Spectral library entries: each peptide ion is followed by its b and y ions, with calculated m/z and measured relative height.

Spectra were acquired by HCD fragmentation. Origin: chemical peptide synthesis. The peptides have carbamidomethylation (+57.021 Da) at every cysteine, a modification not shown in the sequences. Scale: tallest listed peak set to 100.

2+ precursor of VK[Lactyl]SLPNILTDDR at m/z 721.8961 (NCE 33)
175.119 76 y1
290.146 16 y2
300.192 40 b2
387.224 28 b3
405.173 3 y3
472.246 3 y8^2
506.221 6 y4
619.305 13 y5
824.488 4 b7
943.484 100 y8
1056.568 16 y9
1143.600 72 y10

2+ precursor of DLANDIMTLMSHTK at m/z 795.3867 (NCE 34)
147.113 100 y1
229.118 73 b2
300.155 25 b3
385.219 17 y3
414.198 9 b4
472.251 19 y4
529.225 17 b5
603.292 22 y5
716.376 16 y6
817.424 29 y7
948.464 53 y8
1061.548 20 y9
1290.618 19 y11

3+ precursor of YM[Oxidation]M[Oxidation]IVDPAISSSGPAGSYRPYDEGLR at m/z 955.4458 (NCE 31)
175.119 11 y1
288.203 1 y2
311.106 21 b2
345.224 5 y3
425.209 1 y7^2
458.141 16 b3
474.267 12 y4
571.225 11 b4
589.294 1 y5
670.294 5 b5
692.336 4 y12^2
752.357 4 y6
849.410 9 y7
899.921 6 y17^2
953.411 1 b8
991.982 4 y19^2
1040.508 100 y20^2
1098.022 35 y21^2
1147.556 12 y22^2
1204.098 9 y23^2
1255.607 4 y10
1277.616 2 y24^2
1345.609 1 b25^2

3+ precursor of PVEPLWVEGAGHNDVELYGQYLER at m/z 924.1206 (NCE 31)
175.119 41 y1
197.128 100 b2
326.171 70 b3
417.246 18 y3
536.308 10 b5
580.309 13 y4
708.367 20 y5
722.387 5 b6
749.862 2 y12^2
751.357 11 b14^2
765.389 31 y6
846.902 3 y14^2
910.932 11 y16^2
928.452 23 y7
950.498 2 b8
1024.987 42 y18^2
1041.536 11 y8
1078.557 3 b10
1118.027 53 y19^2
1170.579 14 y9
1174.569 3 y20^2
1177.558 1 b21^2
1223.095 26 y21^2
1269.647 9 y10
1272.637 12 b12
1287.617 20 y22^2
1298.621 3 b23^2
1337.151 5 y23^2
1384.674 7 y11
1498.717 6 y12
1635.776 7 y13
1692.798 7 y14
1763.835 5 y15
1820.856 2 y16

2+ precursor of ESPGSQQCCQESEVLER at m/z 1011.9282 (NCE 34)
175.119 29 y1
304.162 24 y2
417.246 43 y3
645.357 20 y5
732.389 34 y6
861.431 31 y7
903.891 100 y15^2
989.490 24 y8
1149.521 40 y9
1309.551 54 y10
1437.610 41 y11
1709.722 15 y14

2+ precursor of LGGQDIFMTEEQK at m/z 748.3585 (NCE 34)
147.113 29 y1
171.113 15 b2
228.134 54 b3
356.193 10 b4
471.220 100 b5
533.257 26 y4
584.304 19 b6
634.304 11 y5

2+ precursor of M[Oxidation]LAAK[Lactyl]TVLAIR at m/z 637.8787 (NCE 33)
175.119 21 y1
261.127 48 b2
288.203 5 y2
332.164 35 b3
359.240 12 y3
403.201 5 b4
436.782 2 y7^2
472.300 1 y8^2
472.324 13 y4
564.361 1 y10^2
571.393 14 y5
603.317 2 b5
672.440 52 y6
872.556 38 y7
916.517 1 b8
943.594 81 y8
1014.631 100 y9
1127.715 9 y10

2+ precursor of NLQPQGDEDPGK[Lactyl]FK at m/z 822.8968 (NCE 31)
147.113 20 y1
228.134 40 b2
294.181 13 y2
356.193 38 b3
494.297 1 y3
645.304 14 y11^2
648.372 100 y5
763.398 4 y6
882.395 1 b8
892.441 1 y7
997.422 13 b9
1007.468 6 y8
1064.490 22 y9
1192.548 1 y10
1289.601 39 y11